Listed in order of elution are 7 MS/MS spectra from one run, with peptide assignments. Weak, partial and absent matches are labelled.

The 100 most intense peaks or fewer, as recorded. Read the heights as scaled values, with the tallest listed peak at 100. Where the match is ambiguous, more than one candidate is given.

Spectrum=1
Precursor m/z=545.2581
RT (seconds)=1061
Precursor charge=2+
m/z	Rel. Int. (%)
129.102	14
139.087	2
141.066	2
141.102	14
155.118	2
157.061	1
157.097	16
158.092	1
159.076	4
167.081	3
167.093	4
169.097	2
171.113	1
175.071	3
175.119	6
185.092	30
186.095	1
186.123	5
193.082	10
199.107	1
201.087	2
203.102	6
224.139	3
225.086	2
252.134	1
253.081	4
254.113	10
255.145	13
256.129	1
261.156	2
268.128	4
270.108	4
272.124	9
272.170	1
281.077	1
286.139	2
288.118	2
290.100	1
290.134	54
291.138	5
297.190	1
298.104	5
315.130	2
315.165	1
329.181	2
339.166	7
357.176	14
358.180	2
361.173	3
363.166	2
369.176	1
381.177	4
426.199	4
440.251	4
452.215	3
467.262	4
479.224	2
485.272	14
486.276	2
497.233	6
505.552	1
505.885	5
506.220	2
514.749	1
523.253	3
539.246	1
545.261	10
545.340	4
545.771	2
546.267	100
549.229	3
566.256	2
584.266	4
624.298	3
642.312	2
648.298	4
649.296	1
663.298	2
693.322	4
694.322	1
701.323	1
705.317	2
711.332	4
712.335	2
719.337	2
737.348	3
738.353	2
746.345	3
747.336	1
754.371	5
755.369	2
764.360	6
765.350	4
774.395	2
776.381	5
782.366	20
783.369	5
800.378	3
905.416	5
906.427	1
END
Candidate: EE(cam)KPTSAPSS
Confidence: 35%
Alternatives: E(cam)EKPTSAPSS, 25%; (cam)-EEKPTSAPSS, 15%; something unlisted, 25%
Assignments, assuming the first: [(175.071, "y(2)-H2O+"), (193.082, "y(2)+"), (256.129, "internal SAP"), (268.128, "internal PTS-H2O"), (272.124, "y(3)-H2O+"), (286.139, "internal PTS"), (288.118, "a(2)+"), (290.134, "y(3)+"), (291.138, "y(3)+ 13C"), (298.104, "b(2)-H2O+"), (357.176, "internal PTSA"), (358.180, "internal PTSA 13C"), (361.173, "y(4)+"), (426.199, "b(3)-H2O+"), (523.253, "b(4)-H2O+"), (624.298, "b(5)-H2O+"), (642.312, "b(5)+"), (711.332, "b(6)-H2O+"), (712.335, "b(6)-H2O+ 13C"), (774.395, "y(8)+"), (782.366, "b(7)-H2O+"), (783.369, "b(7)-H2O+ 13C"), (800.378, "b(7)+")]

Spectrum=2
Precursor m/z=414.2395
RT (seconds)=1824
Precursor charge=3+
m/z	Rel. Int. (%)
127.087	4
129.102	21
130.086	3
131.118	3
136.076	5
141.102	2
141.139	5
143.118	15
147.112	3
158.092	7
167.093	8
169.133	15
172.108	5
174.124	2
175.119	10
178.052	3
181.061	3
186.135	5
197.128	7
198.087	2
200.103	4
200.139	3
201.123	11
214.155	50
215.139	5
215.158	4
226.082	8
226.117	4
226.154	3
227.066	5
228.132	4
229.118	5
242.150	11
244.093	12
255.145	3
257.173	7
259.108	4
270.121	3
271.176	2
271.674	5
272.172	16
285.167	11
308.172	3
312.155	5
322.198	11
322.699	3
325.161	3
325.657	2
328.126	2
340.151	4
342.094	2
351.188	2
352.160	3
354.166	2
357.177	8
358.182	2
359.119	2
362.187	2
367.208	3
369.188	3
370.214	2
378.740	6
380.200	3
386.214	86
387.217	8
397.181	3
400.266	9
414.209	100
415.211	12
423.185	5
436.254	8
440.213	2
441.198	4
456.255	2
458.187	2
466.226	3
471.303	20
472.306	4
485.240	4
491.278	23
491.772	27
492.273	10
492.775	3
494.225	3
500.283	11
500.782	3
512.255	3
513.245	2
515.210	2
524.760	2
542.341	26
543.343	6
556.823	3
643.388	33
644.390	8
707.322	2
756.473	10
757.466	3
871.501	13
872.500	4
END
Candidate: (cam)-ALQDITAAKPR
Confidence: 85%
Alternatives: something unlisted, 15%
Precursor error: +2.5 ppm
Explained intensity: 48%
Residues whose order the peaks leave open: none
Assignments: [(158.092, "y(1)-NH3+"), (175.119, "y(1)+"), (197.128, "internal IT-H2O"), (200.139, "internal AK"), (201.123, "internal DI-CO"), (214.155, "a(2)+"), (215.139, "internal IT"), (215.158, "a(2)+ 13C"), (226.154, "internal KP"), (229.118, "internal DI"), (242.150, "b(2)+"), (244.093, "internal QD"), (255.145, "y(2)-NH3+"), (271.176, "internal AAK"), (271.674, "y(5)++"), (272.172, "y(2)+"), (322.198, "y(6)++"), (322.699, "y(6)++ 13C"), (357.177, "internal LQD"), (358.182, "internal LQD 13C"), (378.740, "y(7)++"), (400.266, "y(3)+"), (436.254, "y(8)++"), (471.303, "y(4)+"), (472.306, "y(4)+ 13C"), (485.240, "b(4)+"), (491.278, "y(9)-H2O++"), (491.772, "y(9)-NH3++"), (492.273, "y(9)-NH3++ 13C"), (492.775, "y(9)-NH3++ 13C2"), (500.283, "y(9)++"), (500.782, "y(9)++ 13C"), (542.341, "y(5)+"), (543.343, "y(5)+ 13C"), (556.823, "y(10)++"), (643.388, "y(6)+"), (644.390, "y(6)+ 13C"), (756.473, "y(7)+"), (871.501, "y(8)+"), (872.500, "y(8)+ 13C")]

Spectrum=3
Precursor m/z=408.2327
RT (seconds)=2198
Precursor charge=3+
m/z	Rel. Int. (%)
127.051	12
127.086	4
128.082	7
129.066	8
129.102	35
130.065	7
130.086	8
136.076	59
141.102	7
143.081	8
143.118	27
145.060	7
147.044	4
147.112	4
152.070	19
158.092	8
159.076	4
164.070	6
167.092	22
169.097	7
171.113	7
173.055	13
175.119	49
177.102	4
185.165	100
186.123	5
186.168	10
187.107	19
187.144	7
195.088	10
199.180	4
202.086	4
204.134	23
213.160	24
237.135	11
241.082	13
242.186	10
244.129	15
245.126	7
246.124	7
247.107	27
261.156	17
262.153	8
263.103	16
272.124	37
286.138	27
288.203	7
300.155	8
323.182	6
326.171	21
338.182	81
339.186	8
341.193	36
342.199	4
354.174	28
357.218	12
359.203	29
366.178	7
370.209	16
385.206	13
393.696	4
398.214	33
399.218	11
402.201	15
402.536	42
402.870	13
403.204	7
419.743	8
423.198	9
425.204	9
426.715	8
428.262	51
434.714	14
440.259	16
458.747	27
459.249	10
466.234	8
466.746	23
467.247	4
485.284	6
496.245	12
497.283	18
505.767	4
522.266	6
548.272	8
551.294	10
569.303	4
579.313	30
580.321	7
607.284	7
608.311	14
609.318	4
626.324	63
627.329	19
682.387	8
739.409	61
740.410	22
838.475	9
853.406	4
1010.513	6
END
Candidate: VLGDVIE(cam)VHGK
Confidence: 60%
Alternatives: VLGDVIEVH(cam)GK, 15%; something unlisted, 25%
Assignments, assuming the first: [(129.102, "y(1)-H2O+"), (130.086, "y(1)-NH3+"), (147.112, "y(1)+"), (185.165, "a(2)+"), (186.123, "y(2)-H2O+"), (186.168, "a(2)+ 13C"), (187.107, "y(2)-NH3+"), (204.134, "y(2)+"), (213.160, "b(2)+"), (242.186, "a(3)+"), (272.124, "internal GDV"), (286.138, "internal LGD"), (323.182, "y(3)-H2O+"), (341.193, "y(3)+"), (342.199, "y(3)+ 13C"), (370.209, "y(6)++"), (385.206, "b(4)+"), (419.743, "y(7)++"), (423.198, "internal E(cam)VH"), (440.259, "y(4)+"), (505.767, "y(9)++"), (608.311, "y(5)-H2O+"), (609.318, "y(5)-H2O+ 13C"), (626.324, "y(5)+"), (627.329, "y(5)+ 13C"), (739.409, "y(6)+"), (740.410, "y(6)+ 13C"), (838.475, "y(7)+"), (1010.513, "y(9)+")]

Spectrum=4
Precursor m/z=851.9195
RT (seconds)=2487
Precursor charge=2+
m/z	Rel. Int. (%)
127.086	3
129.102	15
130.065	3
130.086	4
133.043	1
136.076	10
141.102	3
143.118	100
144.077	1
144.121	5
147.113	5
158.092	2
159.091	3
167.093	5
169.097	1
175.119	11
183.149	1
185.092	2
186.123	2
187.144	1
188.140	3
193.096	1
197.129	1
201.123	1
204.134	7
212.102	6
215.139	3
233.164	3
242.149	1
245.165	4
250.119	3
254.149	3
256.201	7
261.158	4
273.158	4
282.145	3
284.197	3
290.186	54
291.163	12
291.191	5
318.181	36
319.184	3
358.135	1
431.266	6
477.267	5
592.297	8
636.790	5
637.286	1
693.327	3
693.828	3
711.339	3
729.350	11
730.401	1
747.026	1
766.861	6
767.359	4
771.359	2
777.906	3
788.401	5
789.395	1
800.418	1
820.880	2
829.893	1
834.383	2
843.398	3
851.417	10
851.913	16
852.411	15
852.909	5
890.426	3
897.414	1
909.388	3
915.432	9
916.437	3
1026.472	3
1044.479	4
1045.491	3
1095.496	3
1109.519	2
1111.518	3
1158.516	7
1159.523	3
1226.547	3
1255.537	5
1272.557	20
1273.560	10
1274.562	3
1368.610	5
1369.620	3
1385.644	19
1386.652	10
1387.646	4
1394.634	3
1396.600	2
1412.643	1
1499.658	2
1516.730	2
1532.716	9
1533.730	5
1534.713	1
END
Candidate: (cam)-IFINNEWHDSVSGK
Confidence: 80%
Alternatives: something unlisted, 20%
Assignments: [(129.102, "y(1)-H2O+"), (130.086, "y(1)-NH3+"), (143.118, "a(1)+"), (144.121, "a(1)+ 13C"), (147.113, "y(1)+"), (159.091, "W immonium"), (186.123, "y(2)-H2O+"), (204.134, "y(2)+"), (233.164, "internal FI-CO"), (261.158, "internal FI"), (273.158, "y(3)-H2O+"), (290.186, "a(2)+"), (291.163, "y(3)+"), (291.191, "a(2)+ 13C"), (318.181, "b(2)+"), (319.184, "b(2)+ 13C"), (358.135, "internal NNE"), (431.266, "b(3)+"), (477.267, "y(5)+"), (592.297, "y(6)+"), (636.790, "y(11)++"), (637.286, "y(11)++ 13C"), (693.327, "y(12)++"), (693.828, "y(12)++ 13C"), (711.339, "y(7)-H2O+"), (729.350, "y(7)+"), (766.861, "y(13)++"), (767.359, "y(13)++ 13C"), (771.359, "b(6)-NH3+"), (788.401, "b(6)+"), (843.398, "parent-NH3++"), (851.913, "parent++"), (852.411, "parent++ 13C"), (852.909, "parent++ 13C2"), (897.414, "y(8)-H2O+"), (915.432, "y(8)+"), (916.437, "y(8)+ 13C"), (1026.472, "y(9)-H2O+"), (1044.479, "y(9)+"), (1045.491, "y(9)+ 13C"), (1111.518, "b(8)+"), (1158.516, "y(10)+"), (1159.523, "y(10)+ 13C"), (1226.547, "b(9)+"), (1255.537, "y(11)-NH3+"), (1272.557, "y(11)+"), (1273.560, "y(11)+ 13C"), (1274.562, "y(11)+ 13C2"), (1368.610, "y(12)-NH3+"), (1369.620, "y(12)-NH3+ 13C"), (1385.644, "y(12)+"), (1386.652, "y(12)+ 13C"), (1387.646, "y(12)+ 13C2"), (1394.634, "b(11)-H2O+"), (1412.643, "b(11)+"), (1532.716, "y(13)+"), (1533.730, "y(13)+ 13C")]

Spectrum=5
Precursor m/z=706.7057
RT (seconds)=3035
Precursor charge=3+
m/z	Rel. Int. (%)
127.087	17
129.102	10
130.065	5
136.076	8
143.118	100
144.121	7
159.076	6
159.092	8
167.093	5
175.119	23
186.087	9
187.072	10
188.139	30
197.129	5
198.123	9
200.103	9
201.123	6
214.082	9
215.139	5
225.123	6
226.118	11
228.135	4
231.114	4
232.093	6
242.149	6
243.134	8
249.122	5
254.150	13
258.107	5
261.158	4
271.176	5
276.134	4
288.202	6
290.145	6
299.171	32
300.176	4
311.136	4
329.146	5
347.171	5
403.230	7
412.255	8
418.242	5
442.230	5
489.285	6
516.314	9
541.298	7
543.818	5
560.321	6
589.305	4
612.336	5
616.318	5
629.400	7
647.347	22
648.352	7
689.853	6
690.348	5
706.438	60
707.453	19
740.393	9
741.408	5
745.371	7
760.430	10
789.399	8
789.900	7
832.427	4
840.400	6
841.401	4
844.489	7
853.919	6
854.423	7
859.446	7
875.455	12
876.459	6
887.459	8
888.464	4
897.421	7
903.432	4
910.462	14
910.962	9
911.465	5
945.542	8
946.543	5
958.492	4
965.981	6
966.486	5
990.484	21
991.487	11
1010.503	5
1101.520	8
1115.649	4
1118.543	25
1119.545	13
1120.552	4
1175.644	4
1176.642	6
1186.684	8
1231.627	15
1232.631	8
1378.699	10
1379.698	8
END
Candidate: (cam)-LQLEAQFLQDDISAAKDR
Confidence: 70%
Alternatives: something unlisted, 30%
Assignments: [(143.118, "a(1)+"), (144.121, "a(1)+ 13C"), (159.076, "internal SA"), (175.119, "y(1)+"), (200.103, "internal AQ"), (201.123, "internal IS"), (215.139, "internal LE-CO"), (225.123, "internal LE-H2O"), (242.149, "internal QL"), (243.134, "internal LE"), (261.158, "internal FL"), (271.176, "a(2)+"), (276.134, "internal QF"), (290.145, "y(2)+"), (299.171, "b(2)+"), (300.176, "b(2)+ 13C"), (311.136, "internal EAQ-H2O"), (329.146, "internal EAQ"), (347.171, "internal AQF"), (412.255, "b(3)+"), (418.242, "y(3)+"), (442.230, "internal QLEA"), (541.298, "b(4)+"), (612.336, "b(5)+"), (616.318, "y(11)++"), (647.347, "y(6)+"), (648.352, "y(6)+ 13C"), (689.853, "y(12)++"), (740.393, "b(6)+"), (745.371, "y(13)-NH3++"), (760.430, "y(7)+"), (789.399, "y(14)++"), (789.900, "y(14)++ 13C"), (853.919, "y(15)++"), (854.423, "y(15)++ 13C"), (875.455, "y(8)+"), (876.459, "y(8)+ 13C"), (887.459, "b(7)+"), (888.464, "b(7)+ 13C"), (910.462, "y(16)++"), (910.962, "y(16)++ 13C"), (911.465, "y(16)++ 13C2"), (965.981, "y(17)-NH3++"), (966.486, "y(17)-NH3++ 13C"), (990.484, "y(9)+"), (991.487, "y(9)+ 13C"), (1101.520, "y(10)-NH3+"), (1118.543, "y(10)+"), (1119.545, "y(10)+ 13C"), (1120.552, "y(10)+ 13C2"), (1231.627, "y(11)+"), (1232.631, "y(11)+ 13C"), (1378.699, "y(12)+"), (1379.698, "y(12)+ 13C")]

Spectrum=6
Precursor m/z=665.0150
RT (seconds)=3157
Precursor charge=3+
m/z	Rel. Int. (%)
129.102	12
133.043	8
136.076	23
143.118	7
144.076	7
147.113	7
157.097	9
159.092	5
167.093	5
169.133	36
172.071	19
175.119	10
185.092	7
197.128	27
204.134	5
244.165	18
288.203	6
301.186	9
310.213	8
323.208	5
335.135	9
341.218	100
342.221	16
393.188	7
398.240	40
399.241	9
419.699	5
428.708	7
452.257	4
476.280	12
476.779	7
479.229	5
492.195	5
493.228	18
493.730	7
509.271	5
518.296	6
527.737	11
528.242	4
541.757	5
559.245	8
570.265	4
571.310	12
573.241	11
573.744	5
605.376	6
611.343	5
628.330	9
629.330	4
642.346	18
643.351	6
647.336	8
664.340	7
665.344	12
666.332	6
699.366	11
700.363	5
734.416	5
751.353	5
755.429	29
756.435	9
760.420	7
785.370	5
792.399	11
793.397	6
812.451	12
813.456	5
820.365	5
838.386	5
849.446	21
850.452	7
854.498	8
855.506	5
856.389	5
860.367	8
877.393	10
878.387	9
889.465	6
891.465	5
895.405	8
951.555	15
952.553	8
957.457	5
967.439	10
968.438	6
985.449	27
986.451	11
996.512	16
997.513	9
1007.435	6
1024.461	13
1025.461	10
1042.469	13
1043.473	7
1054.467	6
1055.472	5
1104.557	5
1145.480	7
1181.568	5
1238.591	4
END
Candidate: (cam)-QWHLEGSFPVLATEPPK
Confidence: 40%
Alternatives: QWH(cam)LEGSFPVLATEPPK, 35%; something unlisted, 25%
Assignments, assuming the first: [(129.102, "y(1)-H2O+"), (147.113, "y(1)+"), (159.092, "W immonium"), (244.165, "y(2)+"), (310.213, "internal PVL"), (323.208, "y(3)-H2O+"), (341.218, "y(3)+"), (342.221, "y(3)+ 13C"), (476.280, "y(9)++"), (476.779, "y(9)++ 13C"), (492.195, "b(3)-NH3+"), (570.265, "b(9)++"), (571.310, "y(5)+"), (611.343, "internal PVLATE"), (642.346, "y(6)+"), (643.351, "y(6)+ 13C"), (751.353, "b(5)+"), (755.429, "y(7)+"), (756.435, "y(7)+ 13C"), (854.498, "y(8)+"), (855.506, "y(8)+ 13C"), (877.393, "b(7)-H2O+"), (895.405, "b(7)+"), (951.555, "y(9)+"), (952.553, "y(9)+ 13C"), (1024.461, "b(8)-H2O+"), (1025.461, "b(8)-H2O+ 13C"), (1042.469, "b(8)+"), (1043.473, "b(8)+ 13C"), (1238.591, "b(10)+")]

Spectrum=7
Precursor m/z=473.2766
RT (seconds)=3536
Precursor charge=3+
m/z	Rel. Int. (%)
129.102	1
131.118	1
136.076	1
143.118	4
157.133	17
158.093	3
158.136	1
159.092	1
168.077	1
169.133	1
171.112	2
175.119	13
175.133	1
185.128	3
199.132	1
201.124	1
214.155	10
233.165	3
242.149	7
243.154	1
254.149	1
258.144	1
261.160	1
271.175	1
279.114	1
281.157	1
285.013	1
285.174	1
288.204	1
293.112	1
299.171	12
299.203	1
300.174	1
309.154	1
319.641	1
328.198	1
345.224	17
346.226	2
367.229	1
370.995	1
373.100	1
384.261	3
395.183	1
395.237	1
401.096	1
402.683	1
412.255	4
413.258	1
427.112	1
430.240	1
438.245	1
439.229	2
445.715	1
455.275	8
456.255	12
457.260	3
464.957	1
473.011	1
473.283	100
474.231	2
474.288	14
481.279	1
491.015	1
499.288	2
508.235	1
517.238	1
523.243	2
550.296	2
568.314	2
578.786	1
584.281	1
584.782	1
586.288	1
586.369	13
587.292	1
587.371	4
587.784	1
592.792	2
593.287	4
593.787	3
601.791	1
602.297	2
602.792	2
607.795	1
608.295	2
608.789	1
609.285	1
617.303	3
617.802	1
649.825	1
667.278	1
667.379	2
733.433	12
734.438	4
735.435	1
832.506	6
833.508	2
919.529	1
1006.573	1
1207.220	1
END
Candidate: (cam)-ALGISSVFLQGLR
Confidence: 70%
Alternatives: something unlisted, 30%
Assignments: [(143.118, "internal LG-CO"), (158.093, "y(1)-NH3+"), (171.112, "internal LG"), (175.119, "y(1)+"), (201.124, "internal IS"), (214.155, "a(2)+"), (233.165, "internal FL-CO"), (242.149, "b(2)+"), (243.154, "b(2)+ 13C"), (258.144, "internal GIS"), (261.160, "internal FL"), (271.175, "a(3)+"), (281.157, "b(3)-H2O+"), (285.174, "y(5)-NH3++"), (288.204, "y(2)+"), (299.171, "b(3)+"), (300.174, "b(3)+ 13C"), (328.198, "y(3)-NH3+"), (345.224, "y(3)+"), (346.226, "y(3)+ 13C"), (384.261, "a(4)+"), (412.255, "b(4)+"), (413.258, "b(4)+ 13C"), (455.275, "y(4)-H2O+"), (456.255, "y(4)-NH3+"), (457.260, "y(4)-NH3+ 13C"), (481.279, "b(5)-H2O+"), (499.288, "b(5)+"), (568.314, "b(6)-H2O+"), (586.369, "y(5)+"), (587.371, "y(5)+ 13C"), (667.379, "b(7)-H2O+"), (733.433, "y(6)+"), (734.438, "y(6)+ 13C"), (735.435, "y(6)+ 13C2"), (832.506, "y(7)+"), (833.508, "y(7)+ 13C"), (919.529, "y(8)+"), (1006.573, "y(9)+")]

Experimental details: Sample organism: Homo sapiens. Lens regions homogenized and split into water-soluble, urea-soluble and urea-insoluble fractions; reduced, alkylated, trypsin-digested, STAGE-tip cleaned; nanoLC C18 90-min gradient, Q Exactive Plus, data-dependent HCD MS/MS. Digestion: trypsin. The technique used to fragment the peptides was HCD.